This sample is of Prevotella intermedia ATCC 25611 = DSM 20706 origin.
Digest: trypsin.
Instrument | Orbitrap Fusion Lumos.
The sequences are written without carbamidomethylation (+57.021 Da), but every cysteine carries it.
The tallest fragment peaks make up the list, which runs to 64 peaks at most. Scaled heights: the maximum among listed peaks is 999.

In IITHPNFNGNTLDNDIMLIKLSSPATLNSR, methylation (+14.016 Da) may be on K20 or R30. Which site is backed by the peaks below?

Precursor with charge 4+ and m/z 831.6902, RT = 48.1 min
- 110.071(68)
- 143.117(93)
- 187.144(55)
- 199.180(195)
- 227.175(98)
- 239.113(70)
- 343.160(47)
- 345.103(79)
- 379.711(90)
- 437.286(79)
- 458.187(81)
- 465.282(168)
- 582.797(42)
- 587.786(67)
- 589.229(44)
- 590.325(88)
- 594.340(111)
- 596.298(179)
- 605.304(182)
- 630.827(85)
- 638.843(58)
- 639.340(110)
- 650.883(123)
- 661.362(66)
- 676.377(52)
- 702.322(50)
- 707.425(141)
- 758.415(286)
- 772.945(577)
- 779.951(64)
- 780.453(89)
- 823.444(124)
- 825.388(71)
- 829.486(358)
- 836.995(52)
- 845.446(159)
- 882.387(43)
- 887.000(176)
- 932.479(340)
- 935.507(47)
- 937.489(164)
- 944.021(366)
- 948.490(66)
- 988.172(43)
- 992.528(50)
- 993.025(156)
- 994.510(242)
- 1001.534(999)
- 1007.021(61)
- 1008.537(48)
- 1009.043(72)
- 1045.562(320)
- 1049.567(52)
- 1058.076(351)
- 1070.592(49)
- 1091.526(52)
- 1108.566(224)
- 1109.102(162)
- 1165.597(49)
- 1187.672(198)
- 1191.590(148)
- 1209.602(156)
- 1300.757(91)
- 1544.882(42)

Modification site K20, peptide IITHPNFNGNTLDNDIMLIK[+14.0157]LSSPATLNSR. The modification must be on K20, not on R30, to fit y7 at 758.415, y9 at 932.479 and y10 at 1045.562.

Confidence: 0.90
Ions assigned:
- imm H, 110.07
- a2, 199.18
- b2, 227.18
- int(TH), 239.11
- int(LDN), 343.16
- int(DND), 345.10
- y7^2, 379.71
- a4, 437.29
- int(LDND), 458.19
- b4, 465.28
- y5, 590.33
- y11^2, 594.34
- b11-H2O^2, 596.30
- b11^2, 605.30
- y12^2, 650.88
- y6, 661.36
- b6, 676.38
- y13^2, 707.43
- y7, 758.42
- y14^2, 772.95
- b7, 823.44
- b15-NH3^2, 825.39
- y15^2, 829.49
- y8, 845.45
- y16^2, 887.00
- y9, 932.48
- y17-NH3^2, 935.51
- b8, 937.49
- y17^2, 944.02
- y18-H2O^2, 992.53
- y18-NH3^2, 993.03
- b9, 994.51
- y18^2, 1001.53
- y10, 1045.56
- y19-NH3^2, 1049.57
- y19^2, 1058.08
- b10-NH3, 1091.53
- y11, 1187.67
- b11-H2O, 1191.59
- b11, 1209.60
- y12, 1300.76
- y14, 1544.88